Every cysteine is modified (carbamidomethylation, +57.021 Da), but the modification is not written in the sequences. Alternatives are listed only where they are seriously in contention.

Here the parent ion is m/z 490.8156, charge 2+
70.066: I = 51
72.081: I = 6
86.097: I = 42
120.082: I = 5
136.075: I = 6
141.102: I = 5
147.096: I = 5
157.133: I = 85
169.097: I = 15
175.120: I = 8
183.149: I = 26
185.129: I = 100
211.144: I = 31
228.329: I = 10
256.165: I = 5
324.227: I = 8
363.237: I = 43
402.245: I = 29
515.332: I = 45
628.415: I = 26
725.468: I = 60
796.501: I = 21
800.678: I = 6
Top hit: ALAPLILNR
Est. probability: 0.99
Modified residues: none; Monoisotopic mass: 979.6179 Da; Error: -1.2 ppm; From protein: 3'-phosphoadenosine-5'-phosphosulfate (PAPS) 3'-phosphatase family protein (CCNA_00310, A0A0H3C399); Measured neutral mass: 979.617 Da
Annotation:
* 70.066 = P immonium
* 86.097 = L/I immonium
* 141.102 = internal AP-CO
* 157.133 = a2
* 169.097 = internal AP
* 175.120 = y1
* 183.149 = internal PL-CO
* 185.129 = b2
* 211.144 = internal PL
* 256.165 = b3
* 324.227 = internal PLI
* 363.237 = y6²⁺
* 402.245 = y3
* 515.332 = y4
* 628.415 = y5
* 725.468 = y6
* 796.501 = y7

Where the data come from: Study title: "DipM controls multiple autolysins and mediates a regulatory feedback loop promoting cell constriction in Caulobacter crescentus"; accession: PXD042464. The biological source of the sample is Caulobacter vibrioides. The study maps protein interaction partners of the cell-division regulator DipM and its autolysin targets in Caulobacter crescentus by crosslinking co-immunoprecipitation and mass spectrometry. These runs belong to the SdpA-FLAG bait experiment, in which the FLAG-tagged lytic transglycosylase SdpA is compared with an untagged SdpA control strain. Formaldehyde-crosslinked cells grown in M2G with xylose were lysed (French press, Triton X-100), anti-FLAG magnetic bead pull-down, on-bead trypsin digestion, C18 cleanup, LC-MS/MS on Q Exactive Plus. Conditions of this sample: strain: NA1000 derivative; material: cells; extract: anti-FLAG co-immunoprecipitation after formaldehyde crosslinking. Cleaved with trypsin. Spectra from Q Exactive Plus, fragmentation method HCD.